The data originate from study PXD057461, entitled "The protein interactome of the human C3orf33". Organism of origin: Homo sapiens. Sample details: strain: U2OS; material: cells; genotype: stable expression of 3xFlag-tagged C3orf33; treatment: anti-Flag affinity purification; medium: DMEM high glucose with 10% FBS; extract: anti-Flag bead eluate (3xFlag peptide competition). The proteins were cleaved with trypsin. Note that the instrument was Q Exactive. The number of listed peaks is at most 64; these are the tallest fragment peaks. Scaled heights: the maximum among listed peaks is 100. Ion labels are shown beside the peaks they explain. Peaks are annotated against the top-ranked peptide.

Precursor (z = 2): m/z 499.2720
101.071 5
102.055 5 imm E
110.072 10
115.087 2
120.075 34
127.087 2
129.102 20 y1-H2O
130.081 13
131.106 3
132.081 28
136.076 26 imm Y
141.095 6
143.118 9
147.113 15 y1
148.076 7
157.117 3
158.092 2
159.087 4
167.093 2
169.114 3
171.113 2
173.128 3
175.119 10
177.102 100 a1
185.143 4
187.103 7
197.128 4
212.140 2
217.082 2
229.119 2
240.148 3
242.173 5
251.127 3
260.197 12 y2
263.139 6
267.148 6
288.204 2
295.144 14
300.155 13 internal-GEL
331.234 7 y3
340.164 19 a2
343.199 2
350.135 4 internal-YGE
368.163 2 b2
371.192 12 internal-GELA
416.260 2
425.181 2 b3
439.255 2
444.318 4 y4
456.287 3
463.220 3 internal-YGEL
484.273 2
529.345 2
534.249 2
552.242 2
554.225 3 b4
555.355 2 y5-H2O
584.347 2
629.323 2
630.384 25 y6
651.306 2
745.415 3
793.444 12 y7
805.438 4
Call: (+57.02)-FYGELALK, probability 90%
PTMs: carbamidomethylation on the N-terminus | Molecular formula: C48H72N10O13 | Error: +1.4 ppm | Share of listed intensity explained: 54% | Backbone bonds with an ion: 7 of 7 | Protein's organism: Homo sapiens | Observed mass: 996.529 Da